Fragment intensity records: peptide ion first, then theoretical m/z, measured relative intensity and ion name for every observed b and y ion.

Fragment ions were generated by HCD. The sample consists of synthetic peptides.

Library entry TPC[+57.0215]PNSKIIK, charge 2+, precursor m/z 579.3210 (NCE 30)
[
147.113/38 <y1>
199.108/14 <b2>
260.197/21 <y2>
359.138/9 <b3>
373.281/5 <y3>
400.255/6 <y7 2+>
449.726/8 <b8 2+>
480.271/65 <y8 2+>
506.268/2 <b9 2+>
528.797/73 <y9 2+>
588.408/5 <y5>
702.451/3 <y6>
785.361/14 <b7>
799.504/100 <y7>
898.445/21 <b8>
959.534/40 <y8>
1011.529/19 <b9>
]

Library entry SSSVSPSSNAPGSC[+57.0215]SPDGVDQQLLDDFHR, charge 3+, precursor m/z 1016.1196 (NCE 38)
[
175.071/33 <b2>
175.119/58 <y1>
262.103/12 <b3>
312.178/22 <y2>
361.172/6 <b4>
448.204/7 <b5>
459.246/100 <y3>
574.273/78 <y4>
689.300/42 <y5>
802.384/44 <y6>
904.401/3 <b10>
915.468/36 <y7>
1043.527/12 <y8>
1071.979/6 <y19 2+>
1171.585/31 <y9>
1286.612/21 <y10>
1385.681/3 <y11>
1442.702/24 <y12>
1557.729/4 <y13>
1654.782/16 <y14>
1741.814/3 <y15>
]

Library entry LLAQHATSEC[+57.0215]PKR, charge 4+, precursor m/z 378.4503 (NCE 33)
[
175.119/48 <y1>
200.637/17 <y3 2+>
227.175/8 <b2>
280.652/22 <y4 2+>
303.214/9 <y2>
362.510/73 <y9 3+>
388.690/25 <y6 2+>
400.267/100 <y3>
428.875/17 <y11 3+>
439.213/36 <y7 2+>
466.570/10 <y12 3+>
474.732/39 <y8 2+>
543.261/80 <y9 2+>
560.297/52 <y4>
642.809/8 <y11 2+>
689.340/19 <y5>
776.372/48 <y6>
877.420/53 <y7>
948.457/46 <y8>
1085.516/2 <y9>
]

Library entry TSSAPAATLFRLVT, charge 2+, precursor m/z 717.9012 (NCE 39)
[
120.066/4 <y1>
189.087/20 <b2>
219.134/1 <y2>
276.119/12 <b3>
347.156/4 <b4>
488.319/9 <y4>
544.827/3 <y10 2+>
635.388/15 <y5>
748.472/16 <y6>
849.519/27 <y7>
920.556/35 <y8>
991.594/34 <y9>
1088.646/100 <y10>
1159.683/7 <y11>
1246.715/7 <y12>
1333.747/1 <y13>
]

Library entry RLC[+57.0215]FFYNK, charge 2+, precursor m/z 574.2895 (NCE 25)
[
147.113/34 <y1>
261.156/46 <y2>
270.192/4 <b2>
362.684/5 <b5 2+>
424.219/19 <y3>
430.223/11 <b3>
444.215/1 <b6 2+>
571.287/7 <y4>
577.292/27 <b4>
718.356/2 <y5>
724.360/80 <b5>
878.387/1 <y6>
887.423/100 <b6>
991.471/2 <y7>
1001.466/65 <b7>
]